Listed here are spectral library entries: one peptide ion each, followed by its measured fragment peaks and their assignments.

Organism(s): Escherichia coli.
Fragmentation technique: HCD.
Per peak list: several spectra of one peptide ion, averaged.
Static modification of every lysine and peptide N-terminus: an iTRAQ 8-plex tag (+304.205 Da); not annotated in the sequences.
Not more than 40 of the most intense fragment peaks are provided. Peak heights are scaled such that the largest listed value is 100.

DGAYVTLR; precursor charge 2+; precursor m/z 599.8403
136.076   48 [imm(Y)] / 143.100   9 / 145.100   10 /
147.109   10 / 158.093   20 [y(1)-NH3] / 163.098   13 /
163.111   9 / 166.102   20 / 175.119   100 [y(1)] /
187.144   18 [internal TL-CO] / 201.184   45 / 203.184   11 /
205.191   15 / 215.139   13 [internal TL] / 219.194   21 /
244.093   12 / 271.177   16 [y(2)-NH3] / 288.204   10 [y(2)] /
292.129   8 [internal GAY] / 372.225   12 [y(3)-NH3] / 389.252   9 [y(3)] /
420.237   61 [b(1)] / 477.259   10 [b(2)] / 488.319   8 [y(4)] /
520.302   9 [a(3)] / 548.296   36 [b(3)] / 651.383   9 [y(5)] /
683.365   9 [a(4)] / 711.360   41 [b(4)] / 779.442   86 [y(7)] /
810.429   17 [b(5)] / 893.461   12 [b(6)-H2O] / 894.469   93 /
911.476   9 [b(6)] / 980.490   15 / 1050.558   12 /
1052.567   14 / 1054.573   19 / 1056.573   31 /
1058.579   18
Assignment confidence: 99%

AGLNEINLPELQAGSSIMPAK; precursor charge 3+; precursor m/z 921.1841
110.072   20 / 139.088   11 / 141.103   12 /
143.102   13 / 145.101   20 / 147.109   16 /
149.117   10 / 159.093   27 / 166.103   12 /
175.120   12 / 199.109   23 [internal PE-CO] / 201.184   40 /
205.192   13 / 219.195   39 / 223.202   11 /
227.104   76 [internal PE] / 242.151   10 [internal LQ] / 259.094   10 /
305.212   21 [intact tag] / 323.222   9 / 340.189   32 [internal LPE] /
357.216   10 / 376.249   23 [b(1)] / 395.225   14 /
433.271   13 [b(2)] / 451.319   53 [y(1)] / 468.249   30 [internal PELQ] /
522.357   12 [y(2)] / 546.357   13 [b(3)] / 565.332   21 /
619.410   100 [y(3)] / 660.400   13 [b(4)] / 750.452   43 [y(4)] /
789.444   41 [b(5)] / 863.536   10 [y(5)] / 902.528   27 [b(6)] /
1016.572   63 [b(7)] / 1094.623   14 [y(8)] / 1129.656   79 [b(8)] /
1355.756   11 [b(10)]
Assignment confidence: 99%

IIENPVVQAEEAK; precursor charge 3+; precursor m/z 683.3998
101.072   19 [imm(Q)] / 102.056   20 [imm(E)] / 110.073   46 /
139.088   17 / 141.104   14 / 143.101   19 /
145.101   22 / 147.110   20 / 149.118   15 /
161.112   12 / 163.099   17 / 163.112   15 /
166.103   32 / 169.135   33 / 175.120   23 /
197.130   22 / 201.185   58 / 203.185   18 /
205.192   20 / 219.195   51 / 221.196   16 /
223.203   19 / 228.136   15 / 259.095   18 /
305.212   27 [intact tag] / 323.223   26 / 359.032   15 /
387.739   14 / 418.297   57 [b(1)] / 436.265   18 /
451.319   54 [y(1)] / 455.218   30 / 522.357   27 [y(2)] /
531.383   22 [b(2)] / 651.401   13 [y(3)] / 660.427   26 [b(3)] /
774.470   100 [b(4)] / 780.445   15 [y(4)] / 851.481   18 [y(5)] /
970.596   22 [b(6)]
Assignment confidence: 99%